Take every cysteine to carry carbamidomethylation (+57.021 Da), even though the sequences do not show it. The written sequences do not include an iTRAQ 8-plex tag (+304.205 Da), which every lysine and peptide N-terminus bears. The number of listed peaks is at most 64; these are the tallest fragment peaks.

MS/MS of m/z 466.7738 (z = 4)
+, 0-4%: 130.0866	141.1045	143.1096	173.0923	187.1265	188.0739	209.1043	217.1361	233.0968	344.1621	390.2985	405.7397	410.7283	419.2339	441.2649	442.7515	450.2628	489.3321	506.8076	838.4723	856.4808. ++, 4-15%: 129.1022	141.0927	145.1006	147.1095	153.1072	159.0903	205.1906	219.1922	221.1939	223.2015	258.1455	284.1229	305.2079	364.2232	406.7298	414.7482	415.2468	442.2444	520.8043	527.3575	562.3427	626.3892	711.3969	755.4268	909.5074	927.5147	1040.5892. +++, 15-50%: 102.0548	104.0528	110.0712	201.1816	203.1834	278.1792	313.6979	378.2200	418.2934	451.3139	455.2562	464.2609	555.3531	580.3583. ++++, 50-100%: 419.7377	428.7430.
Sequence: IHAETALLMEK - very strong, 99%
Calculated mass: 1863.0749 Da
Explained intensity: 72%
Measured neutral mass: 1863.066 Da
Stretches of unproven order: none
What each peak is: Imm-E 102.0548, Imm-M 104.0528, Imm-H 110.0712, int TA 173.0923, int HA 209.1043, b2^2+ 278.1792, b3^2+ 313.6979, b4^2+ 378.2200, a1 390.2985, b1 418.2934, b5-18^2+ 419.7377, b5^2+ 428.7430, y1 451.3139, b6-18^2+ 455.2562, b6^2+ 464.2609, b7^2+ 520.8043, a2 527.3575, b2 555.3531, y2-18 562.3427, y2 580.3583, b3 626.3892, y3 711.3969, b4 755.4268, b5-18 838.4723, b5 856.4808, b6-18 909.5074, b6 927.5147, b7 1040.5892

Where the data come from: The sample under study is from Capra hircus. The sample: strain: Anhui white goat; material: ovary; itraq mix: prepubertal and pubertal ovaries. The digest was prepared with trypsin. The measurements were made on Q Exactive HF.